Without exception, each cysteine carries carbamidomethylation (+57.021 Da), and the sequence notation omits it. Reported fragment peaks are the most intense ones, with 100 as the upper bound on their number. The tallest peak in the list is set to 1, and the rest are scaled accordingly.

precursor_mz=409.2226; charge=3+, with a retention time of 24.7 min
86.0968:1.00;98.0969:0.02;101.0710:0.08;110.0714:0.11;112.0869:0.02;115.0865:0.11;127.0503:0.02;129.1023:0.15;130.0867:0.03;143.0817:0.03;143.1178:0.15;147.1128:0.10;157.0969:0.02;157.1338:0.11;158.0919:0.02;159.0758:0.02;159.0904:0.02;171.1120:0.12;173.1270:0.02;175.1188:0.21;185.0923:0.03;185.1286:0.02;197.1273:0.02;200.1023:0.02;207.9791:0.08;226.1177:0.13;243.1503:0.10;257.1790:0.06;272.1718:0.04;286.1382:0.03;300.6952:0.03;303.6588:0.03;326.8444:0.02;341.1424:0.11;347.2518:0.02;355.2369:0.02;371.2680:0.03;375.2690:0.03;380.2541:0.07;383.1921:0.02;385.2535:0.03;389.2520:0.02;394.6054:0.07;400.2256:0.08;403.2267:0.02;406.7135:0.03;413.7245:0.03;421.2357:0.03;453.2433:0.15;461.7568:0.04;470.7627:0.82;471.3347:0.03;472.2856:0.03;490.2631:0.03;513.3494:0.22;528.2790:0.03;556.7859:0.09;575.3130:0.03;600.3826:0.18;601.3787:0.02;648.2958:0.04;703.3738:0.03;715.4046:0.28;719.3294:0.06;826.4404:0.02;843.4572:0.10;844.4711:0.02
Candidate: LGDPQDSPIRK
Confidence: 0.99
PTMs: none
Theoretical neutral mass: 1224.6463 Da
Explained intensity: 67%
Cleavages seen: 8 of 10
Observed mass: 1224.646 Da
Residues whose order the peaks leave open: P8-R10
Fragment annotation:
* 86.0968 = imm. L/I
* 470.7627 = y8++
* 715.4046 = y6
* 513.3494 = y4
* 600.3826 = y5
* 129.1023 = y1-H2O
* 143.1178 = a2
* 226.1177 = int PQ
* 171.1120 = b2
* 341.1424 = int DPQ
* 843.4572 = y7
* 147.1128 = y1
* 556.7859 = y10++
* 101.0710 = imm. Q
* 257.1790 = y4++
* 461.7568 = y8-H2O++
* 286.1382 = b3
* 185.0923 = int SP
* 130.0867 = y1-NH3
* 413.7245 = y7-NH3++
* 528.2790 = y9++
* 300.6952 = y5++
* 826.4404 = y7-NH3
* 383.1921 = b4
* 112.0869 = imm. R-NH3
* 157.0969 = int SP-CO

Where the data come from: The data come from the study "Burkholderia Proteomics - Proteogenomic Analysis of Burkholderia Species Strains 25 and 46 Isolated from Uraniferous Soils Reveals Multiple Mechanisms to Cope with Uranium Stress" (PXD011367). The sample material stems from Burkholderia sp. H5.7(2011). Experimental condition: strain: SRS-46; genome: SAMN08567954; material: cells; treatment: untreated (no uranium); dose: 0 µM uranium; time: 1 day; medium: 4 M medium with 0.04% yeast extract. The peptides result from digestion with trypsin. For these measurements the instrument was Q Exactive.